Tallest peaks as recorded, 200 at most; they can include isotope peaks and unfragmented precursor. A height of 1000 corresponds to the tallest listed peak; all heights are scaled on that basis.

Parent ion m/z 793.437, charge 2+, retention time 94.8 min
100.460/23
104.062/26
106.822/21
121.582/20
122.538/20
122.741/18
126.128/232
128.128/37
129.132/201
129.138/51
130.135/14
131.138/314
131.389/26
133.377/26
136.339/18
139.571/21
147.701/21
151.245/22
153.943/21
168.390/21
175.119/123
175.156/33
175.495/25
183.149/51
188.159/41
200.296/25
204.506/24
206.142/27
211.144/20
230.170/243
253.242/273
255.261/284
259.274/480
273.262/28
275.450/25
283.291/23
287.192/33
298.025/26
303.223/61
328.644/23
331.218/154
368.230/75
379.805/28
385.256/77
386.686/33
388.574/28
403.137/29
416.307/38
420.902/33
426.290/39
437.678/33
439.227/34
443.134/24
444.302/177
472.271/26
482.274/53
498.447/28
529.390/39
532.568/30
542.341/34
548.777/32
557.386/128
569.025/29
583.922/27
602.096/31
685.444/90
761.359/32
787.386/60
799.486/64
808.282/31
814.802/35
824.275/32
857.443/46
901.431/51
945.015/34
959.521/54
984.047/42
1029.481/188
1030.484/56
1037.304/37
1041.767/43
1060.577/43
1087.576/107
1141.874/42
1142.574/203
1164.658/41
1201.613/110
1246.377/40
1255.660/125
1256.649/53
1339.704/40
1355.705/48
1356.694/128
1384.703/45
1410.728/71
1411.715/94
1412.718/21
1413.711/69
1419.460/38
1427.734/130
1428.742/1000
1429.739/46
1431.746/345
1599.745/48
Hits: {"[+229.1629]-TLIQNC[+57.0215]GANPIR": "99%"}
Formula: C64[13C]4H117N20[15N]O20S; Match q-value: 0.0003; Organism: Mytilus galloprovincialis
Ion assignments: y1 at 175.119 | y3 at 385.256 | y7 at 787.386 | y8 at 901.431 | y9 at 1029.481 | y10 at 1142.574 | y11 at 1255.660 | b1 at 331.218 | b2 at 444.302 | b3 at 557.386 | b4 at 685.444 | b5 at 799.486 | b6 at 959.521 | b8 at 1087.576 | b9 at 1201.613 | y3-17 at 368.230 | y4-17 at 482.274 | b2-18 at 426.290 | a1 at 303.223 | a2 at 416.307 | a3 at 529.390 | internal QNC[+57.0215] at 403.137 | tag ion at 230.170 | reporter at 126.128 | reporter at 128.128 | reporter at 129.132 | reporter at 129.138 | reporter at 130.135 | reporter at 131.138 | y9 M+1 at 1030.484

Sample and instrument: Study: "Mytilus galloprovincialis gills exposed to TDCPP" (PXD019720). Taxonomy: Mytilus galloprovincialis. Enzyme: trypsin. Acquisition was done on LTQ Orbitrap Elite.